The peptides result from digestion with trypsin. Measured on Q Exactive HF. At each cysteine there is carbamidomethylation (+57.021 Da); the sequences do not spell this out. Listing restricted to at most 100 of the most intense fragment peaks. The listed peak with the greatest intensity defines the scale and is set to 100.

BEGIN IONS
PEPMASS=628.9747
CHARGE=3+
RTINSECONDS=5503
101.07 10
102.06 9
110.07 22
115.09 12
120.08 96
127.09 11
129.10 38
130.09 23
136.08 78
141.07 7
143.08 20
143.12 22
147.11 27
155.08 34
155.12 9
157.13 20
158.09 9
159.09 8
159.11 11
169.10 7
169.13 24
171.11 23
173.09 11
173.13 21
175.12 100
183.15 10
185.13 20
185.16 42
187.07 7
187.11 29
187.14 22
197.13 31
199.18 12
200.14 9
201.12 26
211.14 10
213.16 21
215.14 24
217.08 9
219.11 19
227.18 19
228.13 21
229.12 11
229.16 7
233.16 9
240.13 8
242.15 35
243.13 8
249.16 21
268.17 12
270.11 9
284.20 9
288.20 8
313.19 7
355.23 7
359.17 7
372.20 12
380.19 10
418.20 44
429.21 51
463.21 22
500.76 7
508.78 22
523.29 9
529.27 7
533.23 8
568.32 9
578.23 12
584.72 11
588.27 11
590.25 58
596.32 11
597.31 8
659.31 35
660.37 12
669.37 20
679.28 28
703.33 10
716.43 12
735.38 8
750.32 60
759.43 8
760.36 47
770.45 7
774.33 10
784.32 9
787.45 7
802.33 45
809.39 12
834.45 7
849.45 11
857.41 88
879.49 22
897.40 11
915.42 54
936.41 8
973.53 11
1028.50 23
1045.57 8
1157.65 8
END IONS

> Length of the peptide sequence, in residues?
Length: 18 residues.

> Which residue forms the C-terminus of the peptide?
The residue is arginine (R).

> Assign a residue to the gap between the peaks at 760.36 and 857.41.
With a residue mass of 97.05, proline (P) matches the gap of 97.05.

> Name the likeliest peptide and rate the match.
ELDSHGYILPGLGDAGDR
Chance of being right: 0.99
Other contenders: none found

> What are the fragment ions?
a1+ (102.06), immonium H (110.07), immonium Y (136.08), y1-NH3+ (158.09), y1+ (175.12), a2+ (215.14), internal-GLG (228.13), b2+ (243.13), internal-LPG (268.17), y4+ (418.20), y9++ (429.21), y5+ (533.23), y6+ (590.25), y7+ (703.33), y8+ (760.36), b7-H2O+ (784.32), b7+ (802.33), y9+ (857.41), b8+ (915.42), b9+ (1028.50)

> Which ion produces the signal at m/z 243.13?
Peak m/z 243.13 -> b2+: the first 2 residues (EL), charge 1+.